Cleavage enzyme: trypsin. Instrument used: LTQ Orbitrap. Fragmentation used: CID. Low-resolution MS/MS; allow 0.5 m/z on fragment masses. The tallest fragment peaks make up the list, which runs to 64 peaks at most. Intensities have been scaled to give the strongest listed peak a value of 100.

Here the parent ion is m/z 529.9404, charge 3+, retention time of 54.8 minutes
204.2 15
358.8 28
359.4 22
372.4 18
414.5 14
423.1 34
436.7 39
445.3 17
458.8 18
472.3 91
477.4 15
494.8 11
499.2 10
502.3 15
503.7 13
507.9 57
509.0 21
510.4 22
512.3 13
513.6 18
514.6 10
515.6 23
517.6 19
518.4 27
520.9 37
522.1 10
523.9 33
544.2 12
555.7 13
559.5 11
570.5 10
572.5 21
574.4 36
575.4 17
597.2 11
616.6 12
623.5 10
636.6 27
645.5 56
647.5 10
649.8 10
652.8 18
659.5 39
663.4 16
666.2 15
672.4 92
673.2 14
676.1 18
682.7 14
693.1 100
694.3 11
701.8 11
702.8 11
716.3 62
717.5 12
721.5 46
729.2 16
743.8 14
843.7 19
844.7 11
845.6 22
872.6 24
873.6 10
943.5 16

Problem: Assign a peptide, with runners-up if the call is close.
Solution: MLIDAQAEAAEQLGK (confidence 0.99)

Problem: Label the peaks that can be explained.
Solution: 204.2 -> y2, 358.8 -> y7^2, 372.4 -> b7^2, 423.1 -> y8^2, 436.7 -> b8^2, 445.3 -> y4, 458.8 -> y9^2, 472.3 -> b9^2, 507.9 -> b10^2, 544.2 -> b5, 572.5 -> b11^2, 574.4 -> y5, 575.4 -> y5 isotope, 636.6 -> b12^2, 645.5 -> y6, 672.4 -> b6 or y13^2, 693.1 -> b13^2, 716.3 -> y7, 717.5 -> y7 isotope, 721.5 -> b14^2, 729.2 -> y14^2, 845.6 -> y8, 872.6 -> b8, 873.6 -> b8 isotope, 943.5 -> b9